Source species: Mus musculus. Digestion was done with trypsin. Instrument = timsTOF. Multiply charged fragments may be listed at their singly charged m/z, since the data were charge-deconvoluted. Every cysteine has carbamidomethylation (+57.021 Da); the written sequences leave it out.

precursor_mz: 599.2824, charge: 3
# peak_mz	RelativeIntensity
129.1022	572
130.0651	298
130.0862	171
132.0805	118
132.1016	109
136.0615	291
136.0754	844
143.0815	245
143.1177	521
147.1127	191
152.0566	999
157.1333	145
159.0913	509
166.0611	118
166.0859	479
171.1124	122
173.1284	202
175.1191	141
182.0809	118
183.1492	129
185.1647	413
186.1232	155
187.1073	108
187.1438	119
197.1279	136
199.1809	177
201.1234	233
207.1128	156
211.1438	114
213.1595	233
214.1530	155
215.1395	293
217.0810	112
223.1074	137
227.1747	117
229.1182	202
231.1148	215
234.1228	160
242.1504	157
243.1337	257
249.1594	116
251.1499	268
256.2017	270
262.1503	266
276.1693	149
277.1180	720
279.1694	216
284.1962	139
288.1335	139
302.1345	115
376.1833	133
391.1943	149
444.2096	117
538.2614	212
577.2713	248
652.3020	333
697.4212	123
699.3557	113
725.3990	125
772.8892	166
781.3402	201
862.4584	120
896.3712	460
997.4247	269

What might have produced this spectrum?
AASDVLELTDENFESR (firm, 99%)

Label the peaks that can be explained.
896.3712 = y7, 652.3020 = y5, 997.4247 = y8, 262.1503 = y2, 143.0815 = b2, 538.2614 = y4, 781.3402 = y6, 391.1943 = y3, 175.1191 = y1, 444.2096 = b5

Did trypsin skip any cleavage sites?
None were missed.

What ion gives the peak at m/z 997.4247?
The peak at m/z 997.4247 comes from y8, that is, the last 8 residues (TDENFESR), charge 1+.

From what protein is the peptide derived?
Protein disulfide-isomerase A3 (Pdia3, P27773), residues 23 to 38.

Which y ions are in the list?
y1, y2, y3, y4, y5, y6, y7 and y8.